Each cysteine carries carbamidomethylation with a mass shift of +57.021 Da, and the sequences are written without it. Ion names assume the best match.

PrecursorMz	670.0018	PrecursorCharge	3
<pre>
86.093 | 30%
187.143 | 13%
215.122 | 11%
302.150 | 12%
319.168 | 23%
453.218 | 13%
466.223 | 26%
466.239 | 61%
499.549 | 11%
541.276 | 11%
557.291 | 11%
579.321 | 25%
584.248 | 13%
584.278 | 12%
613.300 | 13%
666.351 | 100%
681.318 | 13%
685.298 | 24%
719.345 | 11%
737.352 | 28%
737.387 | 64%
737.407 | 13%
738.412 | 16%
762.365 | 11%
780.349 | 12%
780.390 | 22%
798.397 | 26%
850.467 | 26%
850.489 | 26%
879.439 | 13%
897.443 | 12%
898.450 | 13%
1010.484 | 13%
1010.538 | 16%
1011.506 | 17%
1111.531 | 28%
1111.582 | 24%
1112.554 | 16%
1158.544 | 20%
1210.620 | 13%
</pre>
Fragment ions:
319.168 → y3
466.239 → y4
579.321 → y5
666.351 → y6
737.387 → y7
850.489 → y8
1210.620 → y11
584.278 → b7
798.397 → b9
1158.544 → b12
302.150 → y3-NH3
780.390 → b9-H2O
Top hit: DGPSAGVTIVTCLASLFSGR
Estimated confidence: 90%
Mods: only the fixed ones | Precursor mass error: -12.9 ppm | Matched intensity: 47% | Bond coverage: 8 of 19 | Protein's organism: Homo sapiens | Residues the ladder does not order: D1-V7, T8-I9, V10-C12, S18-R20

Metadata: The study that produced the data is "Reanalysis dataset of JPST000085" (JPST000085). Sample: Homo sapiens. Sample details: strain: 585A1 induced pluripotent stem cell line; material: cells. Digestion was done with trypsin. Instrument used: TripleTOF 5600.